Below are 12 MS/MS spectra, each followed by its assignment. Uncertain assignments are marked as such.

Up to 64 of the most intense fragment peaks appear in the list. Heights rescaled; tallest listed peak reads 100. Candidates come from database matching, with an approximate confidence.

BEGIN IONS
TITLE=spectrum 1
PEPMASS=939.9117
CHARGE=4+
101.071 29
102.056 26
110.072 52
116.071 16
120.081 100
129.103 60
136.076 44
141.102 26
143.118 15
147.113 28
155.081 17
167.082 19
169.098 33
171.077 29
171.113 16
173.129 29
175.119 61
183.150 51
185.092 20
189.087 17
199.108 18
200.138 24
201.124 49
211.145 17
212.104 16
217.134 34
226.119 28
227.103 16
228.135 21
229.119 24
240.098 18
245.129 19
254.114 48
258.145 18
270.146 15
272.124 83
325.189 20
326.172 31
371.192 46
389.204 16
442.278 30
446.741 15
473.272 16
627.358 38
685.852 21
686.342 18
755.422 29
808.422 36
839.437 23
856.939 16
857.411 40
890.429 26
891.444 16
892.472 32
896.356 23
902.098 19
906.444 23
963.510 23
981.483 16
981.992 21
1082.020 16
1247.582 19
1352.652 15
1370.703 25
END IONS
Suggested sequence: no confident match
Observed mass: 3755.618 Da

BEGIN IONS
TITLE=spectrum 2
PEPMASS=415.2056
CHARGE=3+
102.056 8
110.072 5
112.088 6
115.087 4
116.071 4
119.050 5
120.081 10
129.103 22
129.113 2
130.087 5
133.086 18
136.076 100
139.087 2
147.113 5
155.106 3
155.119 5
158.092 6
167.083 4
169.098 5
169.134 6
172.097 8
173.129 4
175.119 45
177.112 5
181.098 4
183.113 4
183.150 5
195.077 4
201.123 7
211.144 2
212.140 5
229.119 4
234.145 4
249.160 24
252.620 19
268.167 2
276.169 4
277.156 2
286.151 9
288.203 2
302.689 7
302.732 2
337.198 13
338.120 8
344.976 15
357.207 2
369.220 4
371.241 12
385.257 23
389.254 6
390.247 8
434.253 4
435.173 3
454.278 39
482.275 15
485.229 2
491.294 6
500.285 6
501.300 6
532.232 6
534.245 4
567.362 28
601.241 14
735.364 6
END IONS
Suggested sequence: unknown
Observed mass: 1242.595 Da

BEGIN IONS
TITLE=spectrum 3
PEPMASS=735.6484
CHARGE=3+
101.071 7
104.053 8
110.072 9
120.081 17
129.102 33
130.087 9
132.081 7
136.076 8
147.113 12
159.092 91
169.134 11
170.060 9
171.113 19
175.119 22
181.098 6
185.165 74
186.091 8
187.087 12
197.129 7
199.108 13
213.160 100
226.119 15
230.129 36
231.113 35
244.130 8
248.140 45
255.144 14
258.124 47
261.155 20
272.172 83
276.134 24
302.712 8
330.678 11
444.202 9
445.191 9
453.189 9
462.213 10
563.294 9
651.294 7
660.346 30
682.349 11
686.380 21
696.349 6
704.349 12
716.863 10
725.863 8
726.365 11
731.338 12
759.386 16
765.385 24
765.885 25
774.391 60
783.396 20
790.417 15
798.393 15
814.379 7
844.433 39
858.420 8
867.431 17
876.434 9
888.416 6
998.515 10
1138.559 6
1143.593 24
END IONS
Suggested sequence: QFWPSS[+79.9663]RPQS[+79.9663]PSPSGFPR, probability 80%; alternatively QFWPS[+79.9663]SRPQS[+79.9663]PSPSGFPR, probability 15%
Same sequence; the site is what is uncertain.
Observed mass: 2203.923 Da
Explained peaks, taking the likeliest candidate:
- a1, 101.071
- F immonium, 120.081
- W immonium, 159.092
- y1, 175.119
- PQ internal, 226.119
- a2, 248.140
- y2-17, 255.144
- b2-18, 258.124
- y2, 272.172
- b2, 276.134
- y6^2+, 330.678
- b3-18, 444.202
- b3-17, 445.191
- b3, 462.213
- y5, 563.294
- y6, 660.346
- y13-98^2+, 731.338
- y8, 844.433
- y11-98, 1138.559

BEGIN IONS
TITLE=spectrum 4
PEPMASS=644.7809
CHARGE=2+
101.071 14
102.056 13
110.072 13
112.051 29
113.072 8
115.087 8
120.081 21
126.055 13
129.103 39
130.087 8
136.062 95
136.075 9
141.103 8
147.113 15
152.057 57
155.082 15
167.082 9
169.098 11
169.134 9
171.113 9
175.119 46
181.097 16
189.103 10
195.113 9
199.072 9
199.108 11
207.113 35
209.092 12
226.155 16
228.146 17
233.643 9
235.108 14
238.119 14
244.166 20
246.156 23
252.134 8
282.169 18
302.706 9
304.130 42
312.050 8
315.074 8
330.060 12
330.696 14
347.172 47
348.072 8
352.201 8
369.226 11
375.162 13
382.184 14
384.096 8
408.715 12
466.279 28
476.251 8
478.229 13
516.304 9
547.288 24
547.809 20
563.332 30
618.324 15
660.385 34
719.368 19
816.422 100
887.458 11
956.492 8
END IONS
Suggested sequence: SFS[+79.9663]APTAATEAR, probability 85%; alternatively S[+79.9663]FSAPTAATEAR, probability 15%
Same sequence; the site is what is uncertain.
Cleavages seen: 9 of 11; Observed mass: 1287.547 Da; Residues the ladder does not order: S1-F2, T9-E10
Explained peaks, taking the likeliest candidate:
- E immonium, 102.056
- F immonium, 120.081
- y1, 175.119
- a2, 207.113
- y2-18, 228.146
- b2, 235.108
- y2, 246.156
- b3-98, 304.130
- b4-98, 375.162
- b3-18, 384.096
- y8^2+, 408.715
- y4, 476.251
- y5, 547.288
- y6, 618.324
- y7, 719.368
- y8, 816.422
- y9, 887.458
- y10-98, 956.492

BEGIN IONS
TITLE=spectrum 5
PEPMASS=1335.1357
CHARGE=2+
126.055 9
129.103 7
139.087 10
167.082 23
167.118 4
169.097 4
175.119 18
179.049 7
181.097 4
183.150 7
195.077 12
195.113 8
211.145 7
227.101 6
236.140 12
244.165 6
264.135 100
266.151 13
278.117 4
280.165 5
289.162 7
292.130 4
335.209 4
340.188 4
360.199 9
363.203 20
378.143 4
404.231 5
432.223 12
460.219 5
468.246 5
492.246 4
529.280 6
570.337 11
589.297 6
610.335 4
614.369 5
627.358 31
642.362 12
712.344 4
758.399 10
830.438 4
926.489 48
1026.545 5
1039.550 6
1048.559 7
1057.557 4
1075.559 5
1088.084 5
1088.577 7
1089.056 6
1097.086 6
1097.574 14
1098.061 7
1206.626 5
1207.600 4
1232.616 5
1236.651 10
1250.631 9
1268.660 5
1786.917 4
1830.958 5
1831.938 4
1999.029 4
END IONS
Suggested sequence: unidentified
Observed mass: 2668.257 Da

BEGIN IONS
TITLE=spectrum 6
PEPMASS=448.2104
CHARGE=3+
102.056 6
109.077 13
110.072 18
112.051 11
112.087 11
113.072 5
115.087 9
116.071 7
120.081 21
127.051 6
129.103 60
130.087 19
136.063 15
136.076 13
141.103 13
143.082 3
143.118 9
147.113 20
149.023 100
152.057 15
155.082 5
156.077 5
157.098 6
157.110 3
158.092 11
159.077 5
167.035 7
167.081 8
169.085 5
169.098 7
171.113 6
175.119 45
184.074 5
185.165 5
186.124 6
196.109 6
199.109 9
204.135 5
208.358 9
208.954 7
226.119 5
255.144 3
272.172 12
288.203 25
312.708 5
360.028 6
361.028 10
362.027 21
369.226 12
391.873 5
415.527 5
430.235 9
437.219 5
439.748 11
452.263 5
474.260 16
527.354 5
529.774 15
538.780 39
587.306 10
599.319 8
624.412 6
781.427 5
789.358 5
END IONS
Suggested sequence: APES[+79.9663]FTRGELR, probability 95%
Cleavages seen: 5 of 10; Observed mass: 1341.609 Da; Residues the ladder does not order: A1-P2, E3-S4, F5-R7, G8-E9
Explained peaks:
- E immonium, 102.056
- R-17 immonium, 112.087
- F immonium, 120.081
- a2, 141.103
- y1-18, 157.110
- y1-17, 158.092
- b2, 169.098
- y1, 175.119
- y2, 288.203
- y7^2+, 439.748
- y4, 474.260
- y9-98^2+, 538.780
- y10-98^2+, 587.306

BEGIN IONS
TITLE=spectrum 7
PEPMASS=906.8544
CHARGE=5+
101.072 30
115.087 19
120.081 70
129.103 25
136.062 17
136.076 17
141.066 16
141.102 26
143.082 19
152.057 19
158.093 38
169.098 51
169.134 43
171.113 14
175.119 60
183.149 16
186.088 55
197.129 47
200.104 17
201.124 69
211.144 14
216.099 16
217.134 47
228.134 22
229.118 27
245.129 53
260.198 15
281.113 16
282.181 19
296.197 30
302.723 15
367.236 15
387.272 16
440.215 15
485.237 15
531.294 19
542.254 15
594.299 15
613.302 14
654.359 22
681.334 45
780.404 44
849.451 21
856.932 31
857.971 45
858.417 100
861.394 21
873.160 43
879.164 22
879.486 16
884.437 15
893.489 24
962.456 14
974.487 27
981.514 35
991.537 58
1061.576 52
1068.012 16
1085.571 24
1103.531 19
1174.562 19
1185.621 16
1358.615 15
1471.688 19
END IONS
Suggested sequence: unidentified
Observed mass: 4529.236 Da

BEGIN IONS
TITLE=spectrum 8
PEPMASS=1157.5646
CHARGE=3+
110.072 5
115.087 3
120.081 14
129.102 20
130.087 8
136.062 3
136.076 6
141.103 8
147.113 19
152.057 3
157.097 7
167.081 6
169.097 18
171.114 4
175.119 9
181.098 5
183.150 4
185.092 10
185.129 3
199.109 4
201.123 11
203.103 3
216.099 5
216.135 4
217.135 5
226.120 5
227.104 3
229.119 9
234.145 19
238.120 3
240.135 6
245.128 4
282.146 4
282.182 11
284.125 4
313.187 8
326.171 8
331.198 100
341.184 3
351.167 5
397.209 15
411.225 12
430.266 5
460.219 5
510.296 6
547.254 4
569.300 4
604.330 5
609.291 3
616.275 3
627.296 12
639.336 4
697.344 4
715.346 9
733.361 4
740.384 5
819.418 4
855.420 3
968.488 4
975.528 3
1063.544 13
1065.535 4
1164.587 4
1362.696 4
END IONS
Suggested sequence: unassigned
Observed mass: 3469.672 Da

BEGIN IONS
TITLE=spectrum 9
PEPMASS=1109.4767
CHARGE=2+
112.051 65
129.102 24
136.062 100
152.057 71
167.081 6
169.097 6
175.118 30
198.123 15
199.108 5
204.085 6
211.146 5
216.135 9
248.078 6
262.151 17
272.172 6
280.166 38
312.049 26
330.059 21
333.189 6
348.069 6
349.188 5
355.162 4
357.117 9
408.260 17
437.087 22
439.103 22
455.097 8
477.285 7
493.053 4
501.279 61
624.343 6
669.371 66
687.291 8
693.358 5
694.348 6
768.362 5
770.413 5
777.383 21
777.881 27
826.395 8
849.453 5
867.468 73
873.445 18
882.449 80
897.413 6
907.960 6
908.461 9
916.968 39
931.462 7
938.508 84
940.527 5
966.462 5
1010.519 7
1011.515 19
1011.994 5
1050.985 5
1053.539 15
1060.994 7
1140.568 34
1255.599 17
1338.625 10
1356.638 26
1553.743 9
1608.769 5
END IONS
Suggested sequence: unassigned
Observed mass: 2216.939 Da

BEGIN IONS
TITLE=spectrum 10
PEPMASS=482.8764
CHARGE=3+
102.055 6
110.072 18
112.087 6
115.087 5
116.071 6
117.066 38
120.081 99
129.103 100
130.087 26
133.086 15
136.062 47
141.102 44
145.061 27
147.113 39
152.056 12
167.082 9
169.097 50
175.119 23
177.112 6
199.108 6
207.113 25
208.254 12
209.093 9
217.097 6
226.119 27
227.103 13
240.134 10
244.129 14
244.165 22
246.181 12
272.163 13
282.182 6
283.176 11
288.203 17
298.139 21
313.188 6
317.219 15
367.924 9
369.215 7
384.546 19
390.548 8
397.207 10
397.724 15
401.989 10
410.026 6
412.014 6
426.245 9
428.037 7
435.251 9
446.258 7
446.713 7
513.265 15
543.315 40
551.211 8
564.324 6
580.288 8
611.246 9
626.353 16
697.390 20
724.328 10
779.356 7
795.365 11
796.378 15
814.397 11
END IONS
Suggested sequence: GSFDKS[+79.9663]SDPEAVK, probability 50%; alternatively GSFDKSS[+79.9663]DPEAVK, probability 40%
Same sequence; the site is what is uncertain.
Observed mass: 1445.607 Da
Explained peaks, taking the likeliest candidate:
- E immonium, 102.055
- a2, 117.066
- F immonium, 120.081
- y1-18, 129.103
- y1-17, 130.087
- b2, 145.061
- y1, 147.113
- y2, 246.181
- y5^2+, 272.163
- PEA internal, 298.139
- y3, 317.219
- PEAV internal, 397.207
- y4, 446.258
- y5, 543.315
- y8-98, 814.397

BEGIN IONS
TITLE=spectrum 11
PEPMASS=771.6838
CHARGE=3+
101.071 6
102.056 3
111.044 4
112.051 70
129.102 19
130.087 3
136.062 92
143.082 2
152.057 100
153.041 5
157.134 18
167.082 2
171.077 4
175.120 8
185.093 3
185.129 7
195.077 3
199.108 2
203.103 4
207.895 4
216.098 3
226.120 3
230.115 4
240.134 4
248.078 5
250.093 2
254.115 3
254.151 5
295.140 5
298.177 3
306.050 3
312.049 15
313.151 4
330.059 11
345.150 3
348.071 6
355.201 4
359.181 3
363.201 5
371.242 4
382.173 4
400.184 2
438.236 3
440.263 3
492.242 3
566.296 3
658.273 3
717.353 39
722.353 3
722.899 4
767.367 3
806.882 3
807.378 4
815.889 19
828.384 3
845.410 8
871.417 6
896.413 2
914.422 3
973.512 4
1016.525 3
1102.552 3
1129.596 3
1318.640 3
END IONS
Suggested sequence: no peptide assigned
Observed mass: 2312.030 Da

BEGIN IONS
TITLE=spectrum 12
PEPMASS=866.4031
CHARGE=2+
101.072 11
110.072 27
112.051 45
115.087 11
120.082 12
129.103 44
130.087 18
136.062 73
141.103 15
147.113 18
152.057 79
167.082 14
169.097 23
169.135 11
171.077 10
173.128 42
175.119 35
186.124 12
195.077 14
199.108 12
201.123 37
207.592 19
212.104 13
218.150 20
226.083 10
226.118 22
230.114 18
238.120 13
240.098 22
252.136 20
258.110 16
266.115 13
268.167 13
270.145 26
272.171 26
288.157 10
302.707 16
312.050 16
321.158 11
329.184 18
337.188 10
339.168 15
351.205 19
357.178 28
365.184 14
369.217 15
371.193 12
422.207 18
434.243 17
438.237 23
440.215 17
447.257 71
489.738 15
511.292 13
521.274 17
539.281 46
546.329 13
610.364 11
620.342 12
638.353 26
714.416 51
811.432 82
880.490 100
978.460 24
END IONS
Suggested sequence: SLSTS[+79.9663]VVPS[+79.9663]PAVTQAK, probability 65%; alternatively SLST[+79.9663]SVVPS[+79.9663]PAVTQAK, probability 20%; alternatively SLS[+79.9663]TSVVPS[+79.9663]PAVTQAK, probability 10%
Same sequence; the site is what is uncertain.
Observed mass: 1730.792 Da
Explained peaks, taking the likeliest candidate:
- Q immonium, 101.072
- y1-18, 129.103
- y1-17, 130.087
- y1, 147.113
- a2, 173.128
- b2, 201.123
- y2, 218.150
- PAV internal, 268.167
- b3-18, 270.145
- b3, 288.157
- y3-17, 329.184
- PAVT internal, 369.217
- b4-18, 371.193
- y4, 447.257
- y9^2+, 489.738
- y5, 546.329
- y7, 714.416
- y9-98, 880.490
- y9, 978.460

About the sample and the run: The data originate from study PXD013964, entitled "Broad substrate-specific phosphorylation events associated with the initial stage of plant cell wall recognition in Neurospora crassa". The analysed material came from Neurospora crassa. Data were collected on Q Exactive.